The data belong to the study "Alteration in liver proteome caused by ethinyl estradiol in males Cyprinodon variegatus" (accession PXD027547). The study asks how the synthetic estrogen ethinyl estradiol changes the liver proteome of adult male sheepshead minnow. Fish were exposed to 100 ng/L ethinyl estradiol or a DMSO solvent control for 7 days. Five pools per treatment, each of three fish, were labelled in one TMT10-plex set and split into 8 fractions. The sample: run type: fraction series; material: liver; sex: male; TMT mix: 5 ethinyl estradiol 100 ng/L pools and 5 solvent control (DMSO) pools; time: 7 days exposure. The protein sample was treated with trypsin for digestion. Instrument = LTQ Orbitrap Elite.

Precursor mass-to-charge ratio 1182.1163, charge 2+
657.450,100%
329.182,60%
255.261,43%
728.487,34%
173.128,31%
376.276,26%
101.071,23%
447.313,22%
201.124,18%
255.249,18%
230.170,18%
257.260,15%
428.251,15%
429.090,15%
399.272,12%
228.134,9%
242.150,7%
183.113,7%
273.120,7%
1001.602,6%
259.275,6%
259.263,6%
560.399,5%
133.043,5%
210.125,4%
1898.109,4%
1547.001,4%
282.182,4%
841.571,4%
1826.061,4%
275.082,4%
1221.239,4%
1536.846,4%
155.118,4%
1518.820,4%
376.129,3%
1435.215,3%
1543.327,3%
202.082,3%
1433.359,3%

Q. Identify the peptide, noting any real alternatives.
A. SLQVVSNASC[Carbamidomethyl]TTNC[Carbamidomethyl]LAPLAK[TMT6plex]
Estimated probability: 99%

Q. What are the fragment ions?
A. 101.071 Q immonium | 133.043 C(cam) immonium | 173.128 a2 | 183.113 b2-18 | 201.124 b2 | 202.082 int. SN | 228.134 int. QV | 230.170 whole tag | 242.150 int. LQ | 273.120 int. SNA | 275.082 int. NC[Carbamidomethyl] | 282.182 int. LAP | 329.182 b3 | 376.129 int. TNC[Carbamidomethyl] | 376.276 y1 | 428.251 b4 | 447.313 y2 | 560.399 y3 | 657.450 y4 | 728.487 y5 | 841.571 y6 | 1001.602 y7

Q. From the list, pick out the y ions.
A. y1, y2, y3, y4, y5, y6 and y7.